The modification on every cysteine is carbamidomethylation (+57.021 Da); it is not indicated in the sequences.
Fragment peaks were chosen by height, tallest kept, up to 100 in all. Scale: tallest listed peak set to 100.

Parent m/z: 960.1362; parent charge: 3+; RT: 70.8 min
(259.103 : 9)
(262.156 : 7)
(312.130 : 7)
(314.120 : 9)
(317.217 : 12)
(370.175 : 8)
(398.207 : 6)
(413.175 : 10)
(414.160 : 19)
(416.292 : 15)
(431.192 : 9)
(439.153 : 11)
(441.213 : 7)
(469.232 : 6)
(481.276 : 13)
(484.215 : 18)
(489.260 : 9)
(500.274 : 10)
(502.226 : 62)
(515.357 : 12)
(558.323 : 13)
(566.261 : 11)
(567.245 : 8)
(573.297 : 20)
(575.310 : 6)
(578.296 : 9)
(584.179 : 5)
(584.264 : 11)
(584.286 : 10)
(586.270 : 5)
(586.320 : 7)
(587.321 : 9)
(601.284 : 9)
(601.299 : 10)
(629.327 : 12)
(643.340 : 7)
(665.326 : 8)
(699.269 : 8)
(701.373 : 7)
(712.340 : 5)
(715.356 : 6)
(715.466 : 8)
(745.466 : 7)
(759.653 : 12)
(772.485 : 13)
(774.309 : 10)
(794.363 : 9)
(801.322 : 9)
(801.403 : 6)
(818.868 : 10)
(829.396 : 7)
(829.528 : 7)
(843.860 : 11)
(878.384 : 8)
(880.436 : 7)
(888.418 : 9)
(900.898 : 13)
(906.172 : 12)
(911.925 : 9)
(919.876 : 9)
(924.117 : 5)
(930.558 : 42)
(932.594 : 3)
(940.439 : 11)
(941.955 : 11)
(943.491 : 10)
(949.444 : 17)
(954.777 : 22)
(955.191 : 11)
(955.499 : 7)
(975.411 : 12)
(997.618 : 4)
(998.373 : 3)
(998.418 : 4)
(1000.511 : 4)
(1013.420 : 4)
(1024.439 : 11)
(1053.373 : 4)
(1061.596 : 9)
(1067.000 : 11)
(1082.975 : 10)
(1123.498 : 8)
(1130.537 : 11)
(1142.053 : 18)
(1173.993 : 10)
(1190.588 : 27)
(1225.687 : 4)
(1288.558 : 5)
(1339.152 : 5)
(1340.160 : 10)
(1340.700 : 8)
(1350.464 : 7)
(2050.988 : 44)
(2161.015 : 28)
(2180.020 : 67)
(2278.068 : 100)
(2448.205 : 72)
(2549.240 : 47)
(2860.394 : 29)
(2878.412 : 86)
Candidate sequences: {"NSGATAVVEGIGDHGCEYMTGGTVVVLGK": 0.90}
Molecular formula: C121H196N34O43S2
Calculated monoisotopic mass: 2877.3637 Da
Mass error: +8.0 ppm
Annotation: [(317.22, "y(3)+ +LGK"), (416.29, "y(4)+ +V"), (515.36, "y(5)+ +V"), (715.47, "y(7)+ +TV"), (772.49, "y(8)+ +G"), (829.53, "y(9)+ +G"), (930.56, "y(10)+ +T"), (1061.60, "y(11)+ +M"), (911.93, "y(17)++"), (940.44, "y(18)++ +G"), (2278.07, "y(22)+"), (2448.21, "y(24)+ +AV"), (2549.24, "y(25)+ +T"), (1339.15, "y(27)++ +GA"), (259.10, "b(3)+ +NSG"), (431.19, "b(5)+ +AT"), (502.23, "b(6)+ +A"), (601.30, "b(7)+ +V"), (829.40, "b(9)+ +VE"), (2161.02, "y(21)-H2O+"), (1130.54, "y(22)-H2O++"), (312.13, "b(4)-H2O+"), (413.18, "b(5)-H2O+"), (414.16, "b(5)-NH3+"), (484.22, "b(6)-H2O+"), (584.26, "b(7)-NH3+"), (818.87, "b(17)-H2O++"), (1173.99, "b(24)-NH3++"), (573.30, "a(7)+")]

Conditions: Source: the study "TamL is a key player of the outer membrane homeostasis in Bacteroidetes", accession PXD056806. This sample is of Flavobacterium johnsoniae origin. Sample conditions: medium: CYE medium. The digestion used trypsin. Acquisition was done on timsTOF Pro.